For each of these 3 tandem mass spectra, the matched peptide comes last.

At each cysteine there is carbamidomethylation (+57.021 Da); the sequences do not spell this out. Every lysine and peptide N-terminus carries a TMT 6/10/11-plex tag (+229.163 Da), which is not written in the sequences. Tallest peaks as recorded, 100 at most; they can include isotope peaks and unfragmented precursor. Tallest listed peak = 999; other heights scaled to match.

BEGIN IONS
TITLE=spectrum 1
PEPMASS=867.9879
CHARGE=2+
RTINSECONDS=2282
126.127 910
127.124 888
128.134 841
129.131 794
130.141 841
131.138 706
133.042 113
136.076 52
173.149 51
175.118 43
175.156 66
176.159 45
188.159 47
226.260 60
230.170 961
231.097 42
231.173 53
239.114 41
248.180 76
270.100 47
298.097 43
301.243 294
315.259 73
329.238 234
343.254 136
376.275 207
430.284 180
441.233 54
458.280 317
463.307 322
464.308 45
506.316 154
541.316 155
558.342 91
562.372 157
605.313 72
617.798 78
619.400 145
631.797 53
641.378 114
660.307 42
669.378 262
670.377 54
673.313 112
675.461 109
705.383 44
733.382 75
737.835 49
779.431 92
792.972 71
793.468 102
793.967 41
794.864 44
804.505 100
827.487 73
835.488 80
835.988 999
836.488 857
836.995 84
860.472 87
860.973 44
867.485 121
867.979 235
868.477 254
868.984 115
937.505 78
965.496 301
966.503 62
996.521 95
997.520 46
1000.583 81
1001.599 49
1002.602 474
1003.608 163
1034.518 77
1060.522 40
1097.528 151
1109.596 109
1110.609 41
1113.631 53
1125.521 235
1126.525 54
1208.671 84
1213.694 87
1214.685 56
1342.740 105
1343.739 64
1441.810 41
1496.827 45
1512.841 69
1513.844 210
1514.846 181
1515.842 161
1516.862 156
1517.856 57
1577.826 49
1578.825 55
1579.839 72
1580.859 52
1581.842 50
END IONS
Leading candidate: VEM[Oxidation]QPTELVSK
P(correct): 0.99
Annotation:
835.99 prec-CH4SO++
230.17 tag ion
126.13 reporter
127.12 reporter
836.49 prec-CH4SO++ 13C
128.13 reporter
130.14 reporter
129.13 reporter
131.14 reporter
1002.60 y7
463.31 y2
458.28 b2
301.24 a1
669.38 b4-CH4SO
329.24 b1
376.28 y1
430.28 a2
1003.61 y7 13C
562.37 y3
541.32 b3-CH4SO
675.46 y4
1109.60 b8-CH4SO
1342.74 y10-CH4SO
804.51 y5
996.52 b7-CH4SO
1213.69 y9-CH4SO
837.00 prec-CH4SO++ 13C2
1208.67 b9-CH4SO
733.38 b4
605.31 b3
1343.74 y10-CH4SO 13C
670.38 b4-CH4SO 13C
441.23 internal PTEL
231.17 tag ion 13C
1113.63 y8-NH3
997.52 b7-CH4SO 13C
464.31 y2 13C
705.38 a4
1110.61 b8-CH4SO 13C
1060.52 b7

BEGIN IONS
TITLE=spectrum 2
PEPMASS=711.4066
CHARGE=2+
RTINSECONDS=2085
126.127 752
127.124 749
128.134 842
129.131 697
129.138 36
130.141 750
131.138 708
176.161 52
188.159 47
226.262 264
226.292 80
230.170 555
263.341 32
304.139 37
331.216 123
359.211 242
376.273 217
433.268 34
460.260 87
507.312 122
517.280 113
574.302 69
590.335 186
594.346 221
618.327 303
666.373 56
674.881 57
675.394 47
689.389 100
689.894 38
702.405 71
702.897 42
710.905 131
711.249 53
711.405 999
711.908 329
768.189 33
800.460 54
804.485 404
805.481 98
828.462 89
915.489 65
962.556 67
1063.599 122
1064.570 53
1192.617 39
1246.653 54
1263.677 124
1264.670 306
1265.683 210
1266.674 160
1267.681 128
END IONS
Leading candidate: ETGTPISMK
P(correct): 0.99
Annotation:
711.41 prec++
128.13 reporter
126.13 reporter
130.14 reporter
127.12 reporter
131.14 reporter
129.13 reporter
230.17 tag ion
804.49 y5
711.91 prec++ 13C
618.33 b4
359.21 b1
594.35 y3
376.27 y1
590.34 a4
331.22 a1
1063.60 y8
507.31 y2
517.28 b3
805.48 y5 13C
828.46 b6
460.26 b2
702.41 prec-H2O++
962.56 y7
915.49 b7
702.90 prec-NH3++
129.14 reporter

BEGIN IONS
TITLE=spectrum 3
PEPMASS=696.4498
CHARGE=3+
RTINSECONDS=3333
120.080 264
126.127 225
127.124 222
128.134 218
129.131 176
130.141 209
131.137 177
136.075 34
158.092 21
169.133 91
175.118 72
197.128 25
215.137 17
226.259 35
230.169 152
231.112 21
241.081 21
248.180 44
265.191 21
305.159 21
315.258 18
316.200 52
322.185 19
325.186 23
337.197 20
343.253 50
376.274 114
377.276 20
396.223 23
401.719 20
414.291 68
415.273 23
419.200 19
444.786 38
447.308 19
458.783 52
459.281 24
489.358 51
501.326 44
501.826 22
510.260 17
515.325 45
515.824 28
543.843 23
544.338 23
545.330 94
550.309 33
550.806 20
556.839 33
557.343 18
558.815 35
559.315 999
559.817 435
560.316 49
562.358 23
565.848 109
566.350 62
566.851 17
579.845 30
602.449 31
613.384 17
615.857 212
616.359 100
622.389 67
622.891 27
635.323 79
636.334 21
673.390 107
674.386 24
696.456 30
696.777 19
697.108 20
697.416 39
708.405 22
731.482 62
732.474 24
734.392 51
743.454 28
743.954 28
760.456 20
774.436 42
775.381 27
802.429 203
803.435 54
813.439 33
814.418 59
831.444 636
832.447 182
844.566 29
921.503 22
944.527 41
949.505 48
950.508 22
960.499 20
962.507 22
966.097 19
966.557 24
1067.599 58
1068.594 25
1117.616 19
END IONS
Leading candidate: KNQSLTLIELLK
P(correct): 0.90
Annotation:
126.13 reporter
127.12 reporter
128.13 reporter
130.14 reporter
131.14 reporter
129.13 reporter
230.17 tag ion
376.27 y1
565.85 b6++
622.39 b7++
566.35 b6++ 13C
731.48 y4
458.78 b4++
489.36 y2
515.33 b5++
556.84 b6-H2O++
844.57 y5
743.45 b9++
743.95 b9++ 13C
515.82 b5++ 13C
622.89 b7++ 13C
459.28 b4++ 13C
377.28 y1 13C
557.34 b6-H2O++ 13C
566.85 b6++ 13C2
613.38 b7-H2O++

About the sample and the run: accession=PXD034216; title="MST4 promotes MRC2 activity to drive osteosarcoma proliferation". This one is from Homo sapiens. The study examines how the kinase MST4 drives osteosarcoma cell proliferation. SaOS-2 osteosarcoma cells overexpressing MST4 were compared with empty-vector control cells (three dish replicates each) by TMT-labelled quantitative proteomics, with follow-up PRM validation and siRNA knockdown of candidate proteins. Experimental condition: strain: SaOS-2; material: osteosarcoma cells; tmt mix: MST4 overexpression and empty vector control, three replicates each. The proteins were cleaved with trypsin. The instrument was Orbitrap Fusion, and the fragmentation method was HCD.